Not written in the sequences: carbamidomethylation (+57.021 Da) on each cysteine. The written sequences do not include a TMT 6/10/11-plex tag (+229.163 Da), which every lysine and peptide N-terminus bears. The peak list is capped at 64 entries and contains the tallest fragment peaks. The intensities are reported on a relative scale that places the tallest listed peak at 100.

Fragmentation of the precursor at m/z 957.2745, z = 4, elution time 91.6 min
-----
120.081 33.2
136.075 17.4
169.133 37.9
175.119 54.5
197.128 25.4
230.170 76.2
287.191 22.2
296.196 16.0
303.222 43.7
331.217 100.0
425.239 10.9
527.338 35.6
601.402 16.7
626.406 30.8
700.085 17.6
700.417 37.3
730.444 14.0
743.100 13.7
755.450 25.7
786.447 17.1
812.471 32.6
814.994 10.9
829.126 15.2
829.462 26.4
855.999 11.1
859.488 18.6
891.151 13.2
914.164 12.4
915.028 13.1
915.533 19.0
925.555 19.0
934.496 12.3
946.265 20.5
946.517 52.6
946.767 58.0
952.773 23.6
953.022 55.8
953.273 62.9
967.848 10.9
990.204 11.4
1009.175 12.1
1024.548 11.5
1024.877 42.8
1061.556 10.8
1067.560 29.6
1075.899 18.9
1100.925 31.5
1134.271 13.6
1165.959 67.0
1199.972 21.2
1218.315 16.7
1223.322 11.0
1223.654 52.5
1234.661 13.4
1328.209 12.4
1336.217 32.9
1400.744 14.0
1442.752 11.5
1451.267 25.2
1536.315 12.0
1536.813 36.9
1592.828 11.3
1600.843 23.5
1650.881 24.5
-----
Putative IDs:
#1 TPVVEGLTEGEEEELRAELAKVEEEIVTLR, probability 99%
Mods: only the fixed ones
Chemical formula: C161[13C]8H283N39[15N]2O58
Error: +0.6 ppm
Matched intensity: 68%
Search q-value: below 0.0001
Protein: Tumor protein D54 (Tpd52l2, Q9CYZ2)
Residues: 35-64
Protein's organism: Mus musculus
Measured neutral mass: 3825.069 Da
Order not shown by the fragments: P2-V3, G10-E11, L15-R16, A17-E18, L19-E23, I26-L29
Fragment assignments: 169.133 is PV-CO internal | 175.119 is y1+ | 197.128 is PV internal | 230.170 is intact tag | 296.196 is PVV internal | 303.222 is a1+ | 331.217 is b1+ | 425.239 is PVVE internal | 527.338 is b3+ | 601.402 is y5+ | 626.406 is b4+ | 700.085 is y16+++ | 700.417 is y16+++ isotope | 730.444 is y6+ | 743.100 is y17+++ | 755.450 is b5+ | 812.471 is b6+ | 814.994 is y12++ | 829.126 is y19+++ | 829.462 is y19+++ isotope | 859.488 is y7+ | 891.151 is y21+++ | 915.028 is y14++ | 915.533 is y14++ isotope | 925.555 is b7+ | 952.773 is parent-H2O++++ | 953.022 is parent-NH3++++ | 953.273 is parent-NH3++++ isotope | 967.848 is y23+++ | 1024.548 is y25+++ | 1067.560 is y26+++ | 1075.899 is b25+++ | 1165.959 is y29+++ | 1336.217 is y21++ | 1400.744 is y22++ | 1442.752 is y23-NH3++ | 1451.267 is y23++ | 1536.315 is y25++ | 1536.813 is y25++ isotope | 1600.843 is y26++

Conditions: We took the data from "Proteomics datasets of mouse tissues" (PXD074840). Sampled organism(s): Mus musculus. Recorded for this sample: strain: C57BL/6N; sex: male and female mixed in TMT set. The digesting enzyme was trypsin. MS/MS on Orbitrap Exploris 240, fragmentation by HCD.